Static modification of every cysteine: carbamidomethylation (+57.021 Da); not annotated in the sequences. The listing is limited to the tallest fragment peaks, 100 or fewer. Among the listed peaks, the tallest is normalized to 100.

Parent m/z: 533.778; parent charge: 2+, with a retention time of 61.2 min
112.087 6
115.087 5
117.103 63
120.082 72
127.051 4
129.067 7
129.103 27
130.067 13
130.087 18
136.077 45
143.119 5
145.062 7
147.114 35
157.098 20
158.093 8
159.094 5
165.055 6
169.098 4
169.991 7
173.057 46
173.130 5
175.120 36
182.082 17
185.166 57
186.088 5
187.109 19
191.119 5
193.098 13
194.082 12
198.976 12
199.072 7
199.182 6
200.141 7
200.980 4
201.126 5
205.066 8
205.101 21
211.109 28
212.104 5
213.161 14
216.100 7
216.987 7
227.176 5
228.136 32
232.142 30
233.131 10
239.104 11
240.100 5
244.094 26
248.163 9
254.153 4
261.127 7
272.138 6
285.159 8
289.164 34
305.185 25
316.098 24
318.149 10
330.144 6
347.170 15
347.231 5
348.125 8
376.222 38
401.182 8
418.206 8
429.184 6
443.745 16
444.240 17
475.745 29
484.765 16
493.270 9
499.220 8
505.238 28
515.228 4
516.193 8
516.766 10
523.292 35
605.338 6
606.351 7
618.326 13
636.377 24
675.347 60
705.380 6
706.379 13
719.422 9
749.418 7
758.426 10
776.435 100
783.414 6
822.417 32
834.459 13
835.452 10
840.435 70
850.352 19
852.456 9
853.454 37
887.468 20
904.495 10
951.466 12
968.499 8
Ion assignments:
147.114: y1
248.163: y2
493.270: y5
606.351: y6
834.459: y8
348.125: b3
129.103: y1-H2O
130.087: y1-NH3
205.101: a2
Match: TMDLIGTSTK
How sure: good, 90%
PTMs: none | Theoretical neutral mass: 1065.5376 Da | Bonds covered: 6 of 9 | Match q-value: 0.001 | Protein: Multifunctional fusion protein (101741966, A0A8R1WLM8) | Protein positions: 467-476 | Organism: Bombyx mori | Residues whose order the peaks leave open: T1-M2, G6-S8
Apparently also in the isolation window: VQGM(ox)LFAGTK, 2+, precursor 534.28. Ions: b2 228.136, b3 285.159, y3 305.185, y4 376.222, y5 523.292, y6 636.377, y7 783.414, y8 840.435, y9 968.499

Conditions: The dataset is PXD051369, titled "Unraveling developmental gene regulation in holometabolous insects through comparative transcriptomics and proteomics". The sample derives from Bombyx mori. The digestion used trypsin. Measured on Orbitrap Exploris 480 (HCD).